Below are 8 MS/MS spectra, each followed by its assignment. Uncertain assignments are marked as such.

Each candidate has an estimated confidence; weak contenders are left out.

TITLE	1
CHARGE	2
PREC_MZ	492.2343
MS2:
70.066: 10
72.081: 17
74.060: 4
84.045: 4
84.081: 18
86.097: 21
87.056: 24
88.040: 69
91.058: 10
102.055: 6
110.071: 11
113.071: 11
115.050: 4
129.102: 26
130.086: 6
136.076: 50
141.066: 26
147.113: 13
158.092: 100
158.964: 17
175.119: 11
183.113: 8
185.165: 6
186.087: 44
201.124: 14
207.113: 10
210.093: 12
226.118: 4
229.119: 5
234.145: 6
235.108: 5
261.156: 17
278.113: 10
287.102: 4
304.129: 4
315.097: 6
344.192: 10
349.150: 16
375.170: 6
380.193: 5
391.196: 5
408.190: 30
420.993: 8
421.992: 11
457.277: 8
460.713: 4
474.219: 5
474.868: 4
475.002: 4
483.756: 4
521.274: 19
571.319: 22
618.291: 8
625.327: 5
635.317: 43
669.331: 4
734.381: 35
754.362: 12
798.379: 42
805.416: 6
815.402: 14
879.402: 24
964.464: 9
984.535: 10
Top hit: NAYNIM(ox)NK
Confidence in the match: very strong
Error: -0.2 ppm
Fragment assignments:
y1 147.113
y2 261.156
y3 408.190
y4 521.274
y5 635.317
y6 798.379
b2 186.087
b3 349.150
y1-H2O 129.102
y1-NH3 130.086
y3-CH4SO 344.192
y4-CH4SO 457.277
y5-CH4SO 571.319
y5-NH3 618.291
y6-CH4SO 734.381
y7-CH4SO 805.416
a1 87.056
a2 158.092
int AY-CO 207.113
int AY 235.108
int YN 278.113
int NIM(ox) 375.170
int YNI 391.196
immonium K-NH3 84.081
immonium L/I 86.097
immonium Y 136.076

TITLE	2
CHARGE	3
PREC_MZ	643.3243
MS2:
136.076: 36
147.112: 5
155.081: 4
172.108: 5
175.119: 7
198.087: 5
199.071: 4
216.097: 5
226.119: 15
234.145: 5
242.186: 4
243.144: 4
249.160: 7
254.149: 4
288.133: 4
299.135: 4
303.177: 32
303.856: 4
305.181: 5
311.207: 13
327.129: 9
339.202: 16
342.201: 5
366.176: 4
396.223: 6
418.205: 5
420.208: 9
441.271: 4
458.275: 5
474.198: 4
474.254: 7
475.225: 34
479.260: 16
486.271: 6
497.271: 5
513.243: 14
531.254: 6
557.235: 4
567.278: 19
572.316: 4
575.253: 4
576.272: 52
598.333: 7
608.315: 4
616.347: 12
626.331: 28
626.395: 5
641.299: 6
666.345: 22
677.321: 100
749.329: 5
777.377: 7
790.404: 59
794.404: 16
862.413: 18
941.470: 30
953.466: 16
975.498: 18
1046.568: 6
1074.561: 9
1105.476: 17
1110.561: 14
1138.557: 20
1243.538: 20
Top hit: IKFGPDGM(ox)LYITTGDAGR
Confidence in the match: very strong
Error: +0.1 ppm
Fragment assignments:
y1 175.119
y3 303.177
y4 418.205
y5 475.225
y6 576.272
y7 677.321
y8 790.404
y9 953.466
b2 242.186
b8 862.413
b9 975.498
b10 1138.557
b11^2 626.331
b10-CH4SO 1074.561
a10 1110.561
int GP 155.081
int GPDG 327.129
immonium Y 136.076

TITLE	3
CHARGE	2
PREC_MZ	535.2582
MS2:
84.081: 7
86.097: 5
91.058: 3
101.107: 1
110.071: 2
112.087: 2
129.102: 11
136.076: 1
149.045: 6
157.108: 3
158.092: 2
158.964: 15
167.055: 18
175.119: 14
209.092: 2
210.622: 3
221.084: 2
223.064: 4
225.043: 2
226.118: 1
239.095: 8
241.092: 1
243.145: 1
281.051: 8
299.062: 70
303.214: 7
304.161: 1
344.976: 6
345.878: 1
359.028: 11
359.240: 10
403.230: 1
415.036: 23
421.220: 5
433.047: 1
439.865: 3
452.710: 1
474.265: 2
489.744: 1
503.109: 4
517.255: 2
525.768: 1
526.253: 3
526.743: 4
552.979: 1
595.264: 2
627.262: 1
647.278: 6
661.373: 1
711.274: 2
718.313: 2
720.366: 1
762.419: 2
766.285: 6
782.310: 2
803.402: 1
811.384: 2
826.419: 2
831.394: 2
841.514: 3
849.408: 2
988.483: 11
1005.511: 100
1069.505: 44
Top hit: REYM(ox)DAIR
Confidence in the match: strong
Error: -0.4 ppm
Fragment assignments:
y1 175.119
y3 359.240
y4 474.265
b5 711.274
b6 782.310
y1-H2O 157.108
y1-NH3 158.092
y6-CH4SO 720.366
y7-CH4SO 849.408
b5-CH4SO 647.278
b6-CH4SO 718.313
b7-CH4SO 831.394
a3 421.220
parent-H2O^2 526.253
parent-NH3^2 526.743
parent 1069.505
immonium L/I 86.097
immonium R-NH3 112.087
immonium Y 136.076

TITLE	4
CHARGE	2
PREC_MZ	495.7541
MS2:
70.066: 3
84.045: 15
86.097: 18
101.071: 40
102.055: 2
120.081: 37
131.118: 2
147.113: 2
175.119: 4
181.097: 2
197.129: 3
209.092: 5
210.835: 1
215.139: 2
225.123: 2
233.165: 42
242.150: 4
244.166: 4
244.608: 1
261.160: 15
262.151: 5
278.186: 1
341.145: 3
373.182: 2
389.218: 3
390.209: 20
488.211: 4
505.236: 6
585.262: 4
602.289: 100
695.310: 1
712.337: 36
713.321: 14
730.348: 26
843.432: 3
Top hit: FLQPDQSR
Confidence in the match: very strong
Error: +0.6 ppm
Fragment assignments:
y1 175.119
y2 262.151
y3 390.209
y4 505.236
y5 602.289
y6 730.348
y7 843.432
b2 261.160
b3 389.218
y3-NH3 373.182
y4-NH3 488.211
y4-NH3^2 244.608
y5-NH3 585.262
y6-NH3 713.321
a2 233.165
int LQ 242.150
int QPD 341.145
immonium P 70.066
immonium Q-NH3 84.045
immonium L/I 86.097
immonium Q 101.071
immonium F 120.081

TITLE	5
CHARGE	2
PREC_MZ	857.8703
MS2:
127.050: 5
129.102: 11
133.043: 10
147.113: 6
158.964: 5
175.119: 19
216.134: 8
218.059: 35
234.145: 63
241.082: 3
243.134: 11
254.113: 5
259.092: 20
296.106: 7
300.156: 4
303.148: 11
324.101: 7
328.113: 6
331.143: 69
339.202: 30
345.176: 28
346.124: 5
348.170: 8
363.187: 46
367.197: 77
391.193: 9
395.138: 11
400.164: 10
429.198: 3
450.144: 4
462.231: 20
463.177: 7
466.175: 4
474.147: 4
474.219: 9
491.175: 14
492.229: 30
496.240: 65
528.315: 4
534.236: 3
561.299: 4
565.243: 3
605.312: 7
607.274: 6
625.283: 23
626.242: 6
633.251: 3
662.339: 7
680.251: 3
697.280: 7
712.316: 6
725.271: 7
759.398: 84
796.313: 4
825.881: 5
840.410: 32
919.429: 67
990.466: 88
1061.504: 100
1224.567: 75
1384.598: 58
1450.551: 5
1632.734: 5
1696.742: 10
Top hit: C(cam)GLC(cam)YAAC(cam)PTVATDR
Confidence in the match: very strong
Error: -0.7 ppm
Fragment assignments:
y1 175.119
y3 391.193
y4 462.231
y5 561.299
y7 759.398
y8 919.429
y9 990.466
y10 1061.504
y11 1224.567
y12 1384.598
b2 218.059
b3 331.143
b4 491.175
b6 725.271
b7 796.313
a1 133.043
a3 303.148
a4 463.177
a6 697.280
int C(cam)Y-CO 296.106
int C(cam)Y 324.101
int C(cam)YA 395.138
int AAC(cam)P 400.164
int C(cam)YAA 466.175

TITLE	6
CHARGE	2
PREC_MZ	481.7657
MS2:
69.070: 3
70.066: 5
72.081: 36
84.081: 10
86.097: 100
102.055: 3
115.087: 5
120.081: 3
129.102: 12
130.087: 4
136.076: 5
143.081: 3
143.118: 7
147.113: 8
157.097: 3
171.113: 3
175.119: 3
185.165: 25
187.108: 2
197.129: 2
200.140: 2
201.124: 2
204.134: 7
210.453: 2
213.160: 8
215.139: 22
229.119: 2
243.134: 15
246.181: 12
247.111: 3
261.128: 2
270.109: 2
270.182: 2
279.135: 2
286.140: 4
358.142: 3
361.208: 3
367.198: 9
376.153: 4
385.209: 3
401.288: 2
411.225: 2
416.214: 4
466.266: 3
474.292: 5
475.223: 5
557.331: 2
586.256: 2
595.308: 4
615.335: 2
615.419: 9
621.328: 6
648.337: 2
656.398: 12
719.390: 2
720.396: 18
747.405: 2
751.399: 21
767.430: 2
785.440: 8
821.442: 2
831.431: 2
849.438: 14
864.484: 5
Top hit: IEVM(ox)LDVK
Confidence in the match: very strong
Error: +1.5 ppm
Fragment assignments:
y1 147.113
y2 246.181
y3 361.208
y4 474.292
y5 621.328
y6 720.396
y7 849.438
b2 243.134
y1-H2O 129.102
y1-NH3 130.087
y5-CH4SO 557.331
y6-CH4SO 656.398
y7-CH4SO 785.440
y7-H2O 831.431
y7-H2O^2 416.214
a2 215.139
int EV-CO 201.124
int EV 229.119
int VM(ox) 247.111
int M(ox)L 261.128
int EVM(ox)-H2O 358.142
int EVM(ox) 376.153
int VM(ox)LD 475.223
immonium V 72.081
immonium K-NH3 84.081
immonium L/I 86.097
immonium E 102.055

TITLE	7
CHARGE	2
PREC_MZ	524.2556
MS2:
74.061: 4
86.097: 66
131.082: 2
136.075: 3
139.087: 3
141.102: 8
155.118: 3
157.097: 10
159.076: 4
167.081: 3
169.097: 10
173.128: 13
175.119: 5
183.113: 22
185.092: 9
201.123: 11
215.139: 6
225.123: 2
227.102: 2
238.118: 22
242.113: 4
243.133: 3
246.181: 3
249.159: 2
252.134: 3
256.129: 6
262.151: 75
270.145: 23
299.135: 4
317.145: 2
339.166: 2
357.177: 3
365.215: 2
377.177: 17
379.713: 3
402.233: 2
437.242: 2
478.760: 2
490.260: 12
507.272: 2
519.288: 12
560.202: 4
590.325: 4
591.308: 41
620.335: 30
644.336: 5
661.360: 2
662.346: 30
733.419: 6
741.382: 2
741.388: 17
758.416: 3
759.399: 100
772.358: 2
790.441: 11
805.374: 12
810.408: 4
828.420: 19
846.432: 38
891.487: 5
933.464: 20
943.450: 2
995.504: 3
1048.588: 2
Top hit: IEPESMDVK
Confidence in the match: moderate
Fragment assignments:
y2 246.181
y7 805.374
b2 243.133
y4-NH3^2 238.118
b2-H2O 225.123
a2 215.139
immonium L/I 86.097

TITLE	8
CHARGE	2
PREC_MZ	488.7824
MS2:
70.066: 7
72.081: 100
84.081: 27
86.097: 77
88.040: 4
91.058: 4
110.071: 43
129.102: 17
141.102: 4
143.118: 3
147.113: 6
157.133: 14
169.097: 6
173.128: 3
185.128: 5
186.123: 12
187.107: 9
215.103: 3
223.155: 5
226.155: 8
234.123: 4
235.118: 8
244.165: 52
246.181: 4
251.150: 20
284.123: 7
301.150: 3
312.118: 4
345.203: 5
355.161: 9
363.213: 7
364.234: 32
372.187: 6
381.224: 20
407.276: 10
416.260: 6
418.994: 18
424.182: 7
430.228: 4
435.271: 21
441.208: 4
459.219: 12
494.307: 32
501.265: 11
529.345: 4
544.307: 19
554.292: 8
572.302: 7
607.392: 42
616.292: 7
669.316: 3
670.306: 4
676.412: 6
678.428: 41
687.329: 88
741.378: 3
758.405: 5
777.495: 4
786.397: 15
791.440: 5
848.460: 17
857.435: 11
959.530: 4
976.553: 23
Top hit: KGDFILAGR
Confidence in the match: strong
Error: +0.1 ppm
Fragment assignments:
y4 416.260
y5 529.345
y6 676.412
y7 791.440
y8 848.460
b2 186.123
b3 301.150
b2-NH3 169.097
b3-NH3 284.123
parent 976.553
immonium K-NH3 84.081
immonium L/I 86.097
immonium D 88.040

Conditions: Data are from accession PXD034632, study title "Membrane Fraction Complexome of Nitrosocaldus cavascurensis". Organism of origin: Candidatus Nitrosocaldus cavascurensis. The study investigates the subunit composition of the archaeal ammonia monooxygenase (AMO) complex using blue-native PAGE complexome profiling of membrane protein complexes. This dataset covers the thermophilic ammonia-oxidizing archaeon Nitrosocaldus cavascurensis, grown as a bioreactor batch culture; selected gel bands from one membrane preparation were analysed by mass spectrometry. Proteolysis was carried out with trypsin. Mass spectrometer used: Q Exactive HF. Where isotope peaks gave a fragment's charge, it was converted to its singly charged m/z.